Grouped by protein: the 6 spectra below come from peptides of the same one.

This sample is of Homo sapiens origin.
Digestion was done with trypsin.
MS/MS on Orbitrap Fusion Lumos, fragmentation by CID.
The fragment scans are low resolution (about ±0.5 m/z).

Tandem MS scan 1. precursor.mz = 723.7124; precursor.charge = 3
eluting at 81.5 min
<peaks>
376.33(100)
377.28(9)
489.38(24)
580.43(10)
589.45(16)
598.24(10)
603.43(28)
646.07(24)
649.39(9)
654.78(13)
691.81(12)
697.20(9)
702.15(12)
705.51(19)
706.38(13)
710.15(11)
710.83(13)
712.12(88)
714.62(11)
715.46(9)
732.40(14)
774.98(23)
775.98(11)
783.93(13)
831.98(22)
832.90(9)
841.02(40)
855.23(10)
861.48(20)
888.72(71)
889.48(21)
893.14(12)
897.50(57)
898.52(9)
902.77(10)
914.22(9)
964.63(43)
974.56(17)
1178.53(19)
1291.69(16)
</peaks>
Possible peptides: {"QLTEEDGVHSVIEENIK[+229.1629]": "99%"}
Ion assignments:
376.33,y1
888.72,b16-H2O^2
897.50,b16^2
964.63,y15^2
841.02,b15^2
603.43,y3
489.38,y2
646.07,b12-H2O^2
774.98,b14-H2O^2
831.98,b15-H2O^2
861.48,y5
1178.53,b11-NH3
974.56,y6
589.45,b11-H2O^2
732.40,y4
654.78,b12^2
710.83,b13-NH3^2 or b13-H2O^2
783.93,b14^2
598.24,b11^2
649.39,y9^2
914.22,y14^2
377.28,y1 M+1

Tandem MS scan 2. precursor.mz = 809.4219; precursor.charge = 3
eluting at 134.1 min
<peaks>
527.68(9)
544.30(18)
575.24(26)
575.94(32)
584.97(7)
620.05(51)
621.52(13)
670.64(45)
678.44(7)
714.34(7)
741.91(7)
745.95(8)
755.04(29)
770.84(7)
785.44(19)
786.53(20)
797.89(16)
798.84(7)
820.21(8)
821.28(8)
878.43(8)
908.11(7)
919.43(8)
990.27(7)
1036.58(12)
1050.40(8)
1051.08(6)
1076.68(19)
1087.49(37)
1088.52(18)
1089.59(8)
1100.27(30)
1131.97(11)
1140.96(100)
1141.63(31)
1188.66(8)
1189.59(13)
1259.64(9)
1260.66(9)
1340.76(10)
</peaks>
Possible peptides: {"[+229.1629]-IIEEAPATIATPAVFEHMEQ": "99%"}
Ion assignments:
1140.96,b19^2
620.05,b10^2
670.64,b11^2
1087.49,y9
785.44,b5
544.30,y4
1088.52,y9 M+1
621.52,y11-H2O^2
1036.58,b8-H2O
1259.64,y11
820.21,y6
919.43,y7
1188.66,y10
714.34,b4
990.27,y8

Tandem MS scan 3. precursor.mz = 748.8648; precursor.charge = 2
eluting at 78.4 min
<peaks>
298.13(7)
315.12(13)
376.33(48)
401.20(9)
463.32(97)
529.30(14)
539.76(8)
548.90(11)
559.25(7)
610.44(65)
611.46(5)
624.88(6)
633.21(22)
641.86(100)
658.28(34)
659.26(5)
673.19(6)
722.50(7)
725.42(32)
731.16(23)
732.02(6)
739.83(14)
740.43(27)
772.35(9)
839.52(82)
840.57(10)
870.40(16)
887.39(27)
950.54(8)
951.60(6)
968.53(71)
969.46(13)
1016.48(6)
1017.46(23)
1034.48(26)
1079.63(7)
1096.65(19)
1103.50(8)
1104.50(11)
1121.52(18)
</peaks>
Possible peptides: {"VDWQENDFSK[+229.1629]": "99%"}
Ion assignments:
641.86,y8^2
463.32,y2
839.52,y5
968.53,y6
610.44,y3
376.33,y1
658.28,b5
725.42,y4
887.39,b7
1034.48,b8
1017.46,b8-NH3
1096.65,y7
1121.52,b9
870.40,b7-NH3
529.30,b4
739.83,parent-H2O^2
969.46,y6 M+1
1104.50,b9-NH3
548.90,y7^2
840.57,y5 M+1
401.20,b3
772.35,b6
1103.50,b9-H2O
950.54,y6-H2O
1079.63,y7-NH3
1016.48,b8-H2O
659.26,b5 M+1
611.46,y3 M+1

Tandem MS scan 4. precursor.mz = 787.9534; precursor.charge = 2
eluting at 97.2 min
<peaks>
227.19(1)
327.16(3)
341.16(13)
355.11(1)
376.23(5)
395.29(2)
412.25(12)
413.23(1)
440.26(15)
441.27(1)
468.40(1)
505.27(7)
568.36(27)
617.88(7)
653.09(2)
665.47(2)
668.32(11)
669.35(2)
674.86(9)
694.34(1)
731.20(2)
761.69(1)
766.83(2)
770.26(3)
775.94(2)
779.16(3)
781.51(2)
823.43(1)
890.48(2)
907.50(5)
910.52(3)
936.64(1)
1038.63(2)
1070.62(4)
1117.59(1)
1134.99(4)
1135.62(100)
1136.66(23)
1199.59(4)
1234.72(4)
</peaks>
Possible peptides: {"ILNVPQELYEK[+229.1629]": "99%"}
Ion assignments:
1135.62,y7
568.36,y7^2
1136.66,y7 M+1
440.26,b4
341.16,b3
412.25,a4
668.32,y3
674.86,y9^2
505.27,y2
617.88,y8^2
376.23,y1
907.50,b8
1070.62,b9
1234.72,y8
1199.59,b10
910.52,y5
779.16,parent-H2O^2
890.48,b8-NH3
669.35,y3 M+1
227.19,b2
441.27,b4 M+1
1117.59,y7-H2O

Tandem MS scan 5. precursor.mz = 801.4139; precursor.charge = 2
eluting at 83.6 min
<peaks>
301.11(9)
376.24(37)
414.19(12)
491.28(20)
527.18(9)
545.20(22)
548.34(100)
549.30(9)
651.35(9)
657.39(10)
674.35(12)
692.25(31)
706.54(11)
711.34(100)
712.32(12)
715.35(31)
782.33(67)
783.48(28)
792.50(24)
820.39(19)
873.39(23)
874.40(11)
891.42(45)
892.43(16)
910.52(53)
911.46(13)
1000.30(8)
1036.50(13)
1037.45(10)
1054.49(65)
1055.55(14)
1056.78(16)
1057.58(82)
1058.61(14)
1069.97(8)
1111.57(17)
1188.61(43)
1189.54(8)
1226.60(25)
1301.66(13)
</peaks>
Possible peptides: {"TAQIMFQAYGDK[+229.1629]": "99%"}
Ion assignments:
548.34,y3
711.34,y4
1057.58,y7
782.33,y5
1054.49,b9
910.52,y6
891.42,b8
1188.61,y8
376.24,y1
715.35,y10^2
692.25,b6
783.48,y5 M+1
1226.60,b11
792.50,parent-H2O^2
873.39,b8-H2O
545.20,b5
491.28,y2
820.39,b7
1111.57,b10
1055.55,b9 M+1
1058.61,y7 M+1
911.46,y6 M+1
1036.50,b9-H2O
1301.66,y9
712.32,y4 M+1
674.35,b6-H2O
414.19,b4
706.54,y10-H2O^2
527.18,b5-H2O
651.35,y9^2
549.30,y3 M+1
301.11,b3
1189.54,y8 M+1

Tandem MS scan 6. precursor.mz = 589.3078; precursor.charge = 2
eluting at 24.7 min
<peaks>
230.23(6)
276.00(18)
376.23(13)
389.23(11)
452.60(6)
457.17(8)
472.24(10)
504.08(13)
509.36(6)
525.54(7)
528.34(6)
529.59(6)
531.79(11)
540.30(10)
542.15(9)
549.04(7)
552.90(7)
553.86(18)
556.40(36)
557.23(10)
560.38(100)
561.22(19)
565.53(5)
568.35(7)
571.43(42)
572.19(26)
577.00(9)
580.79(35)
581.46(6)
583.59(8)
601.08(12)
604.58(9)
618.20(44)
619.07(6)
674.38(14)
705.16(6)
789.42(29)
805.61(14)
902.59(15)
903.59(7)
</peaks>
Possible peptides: {"M[+15.9949]QLDNPSK[+229.1629]": "99%"}
Ion assignments:
560.38,y3
618.20,b5
789.42,y5
561.22,y3 M+1
276.00,b2
902.59,y6
674.38,y4
376.23,y1
504.08,b4
389.23,b3
903.59,y6 M+1
619.07,b5 M+1

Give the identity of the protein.
Acetyl-CoA carboxylase 1 (ACACA, Q13085).